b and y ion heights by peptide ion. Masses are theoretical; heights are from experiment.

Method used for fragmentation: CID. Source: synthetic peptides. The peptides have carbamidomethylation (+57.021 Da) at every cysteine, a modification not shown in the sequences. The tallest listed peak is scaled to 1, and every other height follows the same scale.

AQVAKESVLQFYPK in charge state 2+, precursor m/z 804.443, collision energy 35
244.1656[0.07][y2] 299.1714[0.04][b3] 357.6927[0.01][b7²⁺]
370.2085[0.03][b4] 407.2289[0.07][y3] 447.7578[0.01][y7²⁺]
463.7689[0.01][b9²⁺] 498.3035[0.03][b5] 527.7982[0.03][b10²⁺]
554.2973[0.07][y4] 555.7951[0.03][y9²⁺] 601.3324[0.03][b11²⁺]
619.8426[0.06][y10²⁺] 627.3461[0.09][b6] 655.3611[0.10][y11²⁺]
682.3559[0.08][y5] 704.8954[0.16][y12²⁺] 714.3781[0.09][b7]
731.3904[0.10][b13²⁺] 768.9247[0.14][y13²⁺] 795.4399[1.00][y6]
813.4465[0.04][b8] 894.5084[0.10][y7] 926.5306[0.07][b9]
981.5404[0.13][y8] 1054.5891[0.06][b10] 1110.5830[0.23][y9]
1201.6576[0.10][b11] 1238.6780[0.11][y10] 1309.7151[0.07][y11]
1364.7208[0.29][b12] 1408.7834[0.05][y12] 1461.7737[0.03][b13]

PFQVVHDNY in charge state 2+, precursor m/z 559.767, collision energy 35
182.0812[0.15][y1] 245.1284[0.28][b2] 274.6086[0.01][y4²⁺]
296.1241[0.12][y2] 373.1870[0.43][b3] 373.6770[0.08][y6²⁺]
411.1510[0.09][y3] 412.2085[0.11][b7²⁺] 437.7063[0.05][y7²⁺]
469.2299[1.00][b8²⁺] 472.2554[0.36][b4] 511.2405[0.03][y8²⁺]
548.2100[0.56][y4] 571.3239[0.16][b5] 647.2784[0.29][y5]
708.3828[0.26][b6] 746.3468[0.40][y6] 823.4097[0.33][b7]
874.4053[0.58][y7] 937.4526[0.18][b8] 1021.4738[0.14][y8]

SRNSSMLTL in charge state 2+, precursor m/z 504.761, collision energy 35
223.1113[0.04][b4²⁺] 233.1496[0.37][y2] 244.1404[0.01][b2]
346.2336[0.09][y3] 358.1833[0.02][b3] 388.6896[0.04][b7²⁺]
439.2134[1.00][b8²⁺] 445.2154[0.04][b4] 477.2741[0.64][y4]
532.2474[0.07][b5] 663.2879[0.21][b6] 765.3811[0.03][y7]
776.3719[0.69][b7] 877.4196[0.22][b8]

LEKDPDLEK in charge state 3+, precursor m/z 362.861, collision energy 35
147.1128[0.06][y1] 195.1234[0.03][y3²⁺] 243.1339[0.27][b2]
276.1554[0.06][y2] 292.1579[0.04][b5²⁺] 301.1632[0.33][y5²⁺]
349.6714[0.23][b6²⁺] 371.2289[0.02][b3] 389.2395[0.21][y3]
406.2134[0.05][b7²⁺] 422.7242[1.00][y7²⁺] 470.7347[0.07][b8²⁺]
486.2558[0.17][b4] 487.2455[0.90][y8²⁺] 504.2664[0.06][y4]
583.3086[0.01][b5] 601.3192[0.16][y5] 698.3356[0.05][b6]
716.3461[0.08][y6]

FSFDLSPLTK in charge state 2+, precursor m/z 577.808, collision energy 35
235.1077[0.34][b2] 248.1605[0.05][y2] 361.2445[0.01][y3]
382.1761[0.03][b3] 458.2973[0.50][y4] 460.7580[0.42][y8²⁺]
497.2031[0.29][b4] 504.2740[0.03][y9²⁺] 545.3293[0.93][y5]
610.2871[0.24][b5] 658.4134[0.52][y6] 697.3192[0.12][b6]
773.4404[0.61][y7] 907.4560[0.03][b8] 920.5088[1.00][y8]
1007.5408[0.14][y9] 1008.5037[0.10][b9]

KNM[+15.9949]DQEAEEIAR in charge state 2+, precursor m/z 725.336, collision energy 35
243.1452[0.02][b2] 246.1561[0.09][y2] 359.2401[0.19][y3]
390.1806[0.02][b3] 488.2827[0.38][y4] 505.2075[0.45][b4]
546.2191[0.01][b9²⁺] 604.2666[0.03][y10²⁺] 617.3253[0.22][y5]
633.2661[0.02][b5] 661.2881[0.51][y11²⁺] 688.3624[0.52][y6]
762.3087[0.07][b6] 817.4050[0.36][y7] 833.3458[0.03][b7]
945.4636[1.00][y8] 962.3884[0.10][b8] 1060.4906[0.40][y9]
1091.4310[0.09][b9] 1204.5150[0.05][b10] 1207.5260[0.15][y10]
1275.5521[0.07][b11] 1321.5688[0.33][y11]

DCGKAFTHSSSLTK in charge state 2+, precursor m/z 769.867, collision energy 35
248.1605[0.03][y2] 276.0649[0.04][b2] 333.0863[0.03][b3]
361.2445[0.01][y3] 448.2766[0.03][y4] 461.1813[0.04][b4]
532.2184[0.09][b5] 535.3086[0.05][y5] 539.7800[0.02][y10²⁺]
589.7484[0.02][b11²⁺] 603.8275[0.08][y11²⁺] 622.3406[0.13][y6]
632.3383[0.19][y12²⁺] 646.2904[0.04][b12²⁺] 679.2868[0.12][b6]
696.8143[0.10][b13²⁺] 712.3536[1.00][y13²⁺] 759.3995[0.14][y7]
780.3345[0.02][b7] 860.4472[0.21][y8] 917.3934[0.07][b8]
1004.4254[0.03][b9] 1007.5156[0.25][y9] 1078.5527[0.37][y10]
1091.4575[0.02][b10] 1178.4895[0.02][b11] 1206.6477[0.02][y11]
1263.6692[0.03][y12] 1291.5736[0.06][b12] 1392.6212[0.02][b13]